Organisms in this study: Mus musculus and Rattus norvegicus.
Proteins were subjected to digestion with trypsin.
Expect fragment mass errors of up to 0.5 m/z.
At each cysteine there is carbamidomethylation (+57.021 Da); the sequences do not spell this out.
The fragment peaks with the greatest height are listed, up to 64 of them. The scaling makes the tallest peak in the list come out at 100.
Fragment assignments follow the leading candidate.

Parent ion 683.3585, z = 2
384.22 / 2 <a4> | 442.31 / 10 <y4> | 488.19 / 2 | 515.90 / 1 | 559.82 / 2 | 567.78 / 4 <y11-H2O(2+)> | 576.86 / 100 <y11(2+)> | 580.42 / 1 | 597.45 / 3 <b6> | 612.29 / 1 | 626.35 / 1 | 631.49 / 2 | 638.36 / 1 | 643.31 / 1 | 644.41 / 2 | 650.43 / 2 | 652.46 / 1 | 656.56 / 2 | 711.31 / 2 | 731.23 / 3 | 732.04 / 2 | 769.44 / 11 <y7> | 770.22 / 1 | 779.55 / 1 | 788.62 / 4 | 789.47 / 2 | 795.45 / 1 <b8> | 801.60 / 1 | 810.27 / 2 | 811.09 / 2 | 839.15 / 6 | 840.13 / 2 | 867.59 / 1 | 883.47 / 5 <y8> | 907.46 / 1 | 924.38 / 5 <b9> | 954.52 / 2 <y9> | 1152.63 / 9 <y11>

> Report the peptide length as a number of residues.
It has 13 residues.

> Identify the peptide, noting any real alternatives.
NVPTANPTEPGIR [firm, 99%]

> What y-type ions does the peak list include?
y4, y7, y8, y9 and y11.